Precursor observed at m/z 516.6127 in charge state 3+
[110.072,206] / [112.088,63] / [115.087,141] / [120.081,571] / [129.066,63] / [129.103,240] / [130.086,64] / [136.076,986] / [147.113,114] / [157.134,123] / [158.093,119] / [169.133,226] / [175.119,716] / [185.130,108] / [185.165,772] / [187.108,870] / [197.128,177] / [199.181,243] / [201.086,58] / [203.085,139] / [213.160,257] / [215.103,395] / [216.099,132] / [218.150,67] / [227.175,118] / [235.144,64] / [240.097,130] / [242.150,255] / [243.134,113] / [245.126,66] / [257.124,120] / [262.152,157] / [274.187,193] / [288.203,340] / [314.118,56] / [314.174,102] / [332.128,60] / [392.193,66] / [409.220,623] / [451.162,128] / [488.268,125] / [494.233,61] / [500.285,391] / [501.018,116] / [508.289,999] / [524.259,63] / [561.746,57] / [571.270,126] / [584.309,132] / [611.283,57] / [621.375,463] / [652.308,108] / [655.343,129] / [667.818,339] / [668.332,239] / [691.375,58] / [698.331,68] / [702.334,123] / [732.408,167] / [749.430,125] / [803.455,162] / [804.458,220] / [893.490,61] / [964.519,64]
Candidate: DVIQQAGSQIVFSR [99%]
Modified residues: none | Elemental formula: C67H110N20O22 | Monoisotopic mass: 1546.8104 Da | Intensity explained: 53% | Backbone bonds with an ion: 9 of 13 | From protein: Extracellular solute-binding protein, family 5 (Pden_1807, A1B310) | Species: Paracoccus denitrificans
Peak annotations: [(508.289, "y4"), (187.108, "a2"), (185.165, "int. VI-CO"), (175.119, "y1"), (409.220, "y3"), (120.081, "Imm-F"), (621.375, "y5"), (215.103, "b2"), (213.160, "int. VI"), (242.150, "int. IQ"), (732.408, "y6-NH3"), (262.152, "y2"), (584.309, "b5"), (216.099, "int. SQ"), (655.343, "b6"), (749.430, "y6"), (257.124, "int. QQ"), (158.093, "y1-NH3"), (392.193, "y3-NH3"), (245.126, "y2-NH3"), (964.519, "y9"), (112.088, "Imm-R-NH3"), (129.066, "int. AG"), (893.490, "y8")]

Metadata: Material from Paracoccus denitrificans PD1222 was analysed. Conditions of this sample: strain: PD1222; material: cells; time: mid-exponential phase; extract: SDS lysate, tryptic peptides (SP3). Proteins were digested with trypsin. Run on Q Exactive.